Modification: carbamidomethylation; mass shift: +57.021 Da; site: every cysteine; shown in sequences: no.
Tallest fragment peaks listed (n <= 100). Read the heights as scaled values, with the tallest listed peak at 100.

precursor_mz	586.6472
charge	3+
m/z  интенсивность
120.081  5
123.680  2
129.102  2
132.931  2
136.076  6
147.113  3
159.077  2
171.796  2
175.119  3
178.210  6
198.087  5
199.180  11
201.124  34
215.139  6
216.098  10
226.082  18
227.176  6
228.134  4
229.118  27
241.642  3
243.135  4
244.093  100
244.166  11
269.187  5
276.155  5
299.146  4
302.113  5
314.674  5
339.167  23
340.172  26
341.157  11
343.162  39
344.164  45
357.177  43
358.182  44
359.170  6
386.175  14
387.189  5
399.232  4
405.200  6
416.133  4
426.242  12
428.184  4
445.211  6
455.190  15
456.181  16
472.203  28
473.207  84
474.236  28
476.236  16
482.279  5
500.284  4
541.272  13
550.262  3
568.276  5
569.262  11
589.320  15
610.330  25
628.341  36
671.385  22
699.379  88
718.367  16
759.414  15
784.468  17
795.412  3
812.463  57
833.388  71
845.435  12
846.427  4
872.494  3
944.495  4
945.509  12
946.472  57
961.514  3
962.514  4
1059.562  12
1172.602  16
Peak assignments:
- 147.113: y1 +K
- 276.155: y2 +E
- 405.200: y3 +E
- 476.236: y4 +A
- 589.320: y5 +L
- 718.367: y6 +E
- 833.388: y7 +D
- 946.472: y8 +L
- 1059.562: y9 +L
- 399.232: b3 +REL
- 500.284: b4 +T
- 628.341: b5 +Q
- 314.674: b5(2+)
- 699.379: b6 +A
- 812.463: b7 +L
- 129.102: y1-H2O
- 387.189: y3-H2O
- 241.642: b4-H2O(2+)
- 610.330: b5-H2O
- 671.385: a6
- 784.468: a7
Leading candidate: RELTQALLDELAEEK (confident)
Modified residues: none; Molecular formula: C75H128N20O28; Precursor mass error: -0.5 ppm; Intensity explained: 36%; Cleavages seen: 12 of 14; Source protein: Protein krasavietz (LOC113501687, A0A7E5WDD5); Location: 256-270; Protein's organism: Trichoplusia ni; Precursor neutral mass: 1756.920 Da; Order not shown by the fragments: R1-L3

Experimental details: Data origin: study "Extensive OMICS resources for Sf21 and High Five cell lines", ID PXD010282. Species in the dataset: Spodoptera frugiperda and Trichoplusia ni. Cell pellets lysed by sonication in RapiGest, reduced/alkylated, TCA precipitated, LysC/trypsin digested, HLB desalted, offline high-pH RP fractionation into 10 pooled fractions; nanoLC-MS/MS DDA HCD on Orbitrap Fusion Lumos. Sample details: strain: High Five; material: cells; extract: tryptic peptides, high pH reversed-phase prefractionated; method: MaxQuant Andromeda peak list, HCD FTMS. Cleaved with trypsin. Charge deconvolution was applied to those fragments whose charge was readable.